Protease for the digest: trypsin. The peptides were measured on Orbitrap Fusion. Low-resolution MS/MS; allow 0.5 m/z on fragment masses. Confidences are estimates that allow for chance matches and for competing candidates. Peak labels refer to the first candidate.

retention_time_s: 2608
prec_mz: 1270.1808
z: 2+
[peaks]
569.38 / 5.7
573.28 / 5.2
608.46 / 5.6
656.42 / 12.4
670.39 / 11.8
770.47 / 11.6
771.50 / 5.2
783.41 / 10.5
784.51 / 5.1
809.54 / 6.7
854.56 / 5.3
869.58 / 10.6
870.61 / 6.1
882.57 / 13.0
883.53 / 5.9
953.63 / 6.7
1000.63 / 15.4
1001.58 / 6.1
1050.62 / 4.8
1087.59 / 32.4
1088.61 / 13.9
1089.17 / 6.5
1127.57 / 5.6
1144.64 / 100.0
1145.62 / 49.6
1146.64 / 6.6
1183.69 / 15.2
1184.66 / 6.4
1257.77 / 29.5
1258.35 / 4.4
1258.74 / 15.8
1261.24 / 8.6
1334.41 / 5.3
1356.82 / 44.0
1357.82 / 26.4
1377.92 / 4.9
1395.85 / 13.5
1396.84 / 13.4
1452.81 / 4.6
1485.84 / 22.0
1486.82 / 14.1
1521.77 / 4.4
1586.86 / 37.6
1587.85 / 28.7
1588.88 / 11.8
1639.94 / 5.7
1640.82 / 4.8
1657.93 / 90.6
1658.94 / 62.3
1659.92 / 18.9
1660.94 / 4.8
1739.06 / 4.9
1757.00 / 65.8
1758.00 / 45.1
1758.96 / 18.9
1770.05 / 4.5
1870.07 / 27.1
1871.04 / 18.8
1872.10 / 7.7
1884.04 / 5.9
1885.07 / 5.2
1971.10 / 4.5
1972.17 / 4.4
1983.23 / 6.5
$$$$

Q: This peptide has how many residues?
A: 24 residues.

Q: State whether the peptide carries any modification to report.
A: Yes. Modification(s): cyclisation to pyroglutamate on the N-terminus.

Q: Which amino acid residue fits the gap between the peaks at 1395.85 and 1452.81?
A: For a gap of 56.96, the match is glycine (G), with residue mass 57.02.

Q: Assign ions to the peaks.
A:
y5	569.38
y6	656.42
y7	770.47
y8	869.58
y9	1000.63
y10	1087.59
y11	1144.64
y12	1257.77
y13	1356.82
y14	1485.84
y15	1586.86
y16	1657.93
y17	1757.00
y18	1870.07
b6	670.39
b7	783.41
b8	882.57
b9	953.63
b11	1183.69
b13	1395.85
b14	1452.81
b17	1770.05
b18	1884.04
b19	1971.10
y11-17	1127.57
y16-18	1639.94
y17-18	1739.06
b13-18	1377.92
b15-18	1521.77
a8	854.56
p-18^2+	1261.24
y7 iso1	771.50
b7 iso1	784.51
y8 iso1	870.61
b8 iso1	883.53
y9 iso1	1001.58
y10 iso1	1088.61
y11 iso1	1145.62
b11 iso1	1184.66
y13 iso1	1357.82
b13 iso1	1396.84
y14 iso1	1486.82
y15 iso1	1587.85
y16 iso1	1658.94
y17 iso1	1758.00
y18 iso1	1871.04
b18 iso1	1885.07
b19 iso1	1972.17

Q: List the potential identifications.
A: [Gln->pyro-Glu]-QYAKPVIVATEVLGSMVNSPVPTR (0.99)

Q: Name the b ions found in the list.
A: b6, b7, b8, b9, b11, b13, b14, b17, b18 and b19.

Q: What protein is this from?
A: Pyruvate kinase (Blon_1745, B7GSZ0, Bifidobacterium longum), residues 271 to 294.